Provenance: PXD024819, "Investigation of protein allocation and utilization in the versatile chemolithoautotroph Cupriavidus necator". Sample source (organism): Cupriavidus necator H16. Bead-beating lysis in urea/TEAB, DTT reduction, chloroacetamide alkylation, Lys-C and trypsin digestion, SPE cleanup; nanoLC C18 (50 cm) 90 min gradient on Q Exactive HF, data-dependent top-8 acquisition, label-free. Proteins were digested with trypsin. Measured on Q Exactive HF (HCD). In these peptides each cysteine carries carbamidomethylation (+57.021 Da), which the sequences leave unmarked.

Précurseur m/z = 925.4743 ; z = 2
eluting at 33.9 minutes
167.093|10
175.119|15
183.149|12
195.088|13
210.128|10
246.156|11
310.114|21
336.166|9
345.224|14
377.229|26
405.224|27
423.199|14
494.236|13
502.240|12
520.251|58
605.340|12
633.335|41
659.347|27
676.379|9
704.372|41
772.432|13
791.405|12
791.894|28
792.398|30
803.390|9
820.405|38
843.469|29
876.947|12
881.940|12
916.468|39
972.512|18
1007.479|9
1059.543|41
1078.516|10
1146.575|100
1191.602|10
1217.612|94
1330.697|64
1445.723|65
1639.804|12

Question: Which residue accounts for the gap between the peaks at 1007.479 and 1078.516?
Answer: A residue mass of 71.037, that of alanine (A), matches the observed gap of 71.037.

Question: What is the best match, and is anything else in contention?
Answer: PLGHDLASSEAINAEVAR
Confidence in the match: 0.99

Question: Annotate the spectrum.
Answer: 175.119 (y1 +R), 246.156 (y2 +A), 345.224 (y3 +V), 659.347 (y6 +NAE), 772.432 (y7 +I), 843.469 (y8 +A), 972.512 (y9 +E), 1059.543 (y10 +S), 1146.575 (y11 +S), 1217.612 (y12 +A), 1330.697 (y13 +L), 1445.723 (y14 +D), 791.894 (y15^2 +H), 1639.804 (y16 +G), 820.405 (y16^2), 876.947 (y17^2 +L), 405.224 (b4), 520.251 (b5 +D), 633.335 (b6 +L), 704.372 (b7 +A), 791.405 (b8 +S), 1007.479 (b10 +SE), 1078.516 (b11 +A), 1191.602 (b12 +I), 502.240 (b5-H2O), 183.149 (a2), 377.229 (a4), 605.340 (a6), 676.379 (a7), 916.468 (precursor-H2O^2), 167.093 (int. GH-CO), 195.088 (int. GH), 310.114 (int. GHD), 423.199 (int. LGHD), 792.398 (y15^2 iso1)

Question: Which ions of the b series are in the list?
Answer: b4, b5, b6, b7, b8, b10, b11 and b12.

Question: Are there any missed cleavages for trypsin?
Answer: No missed sites.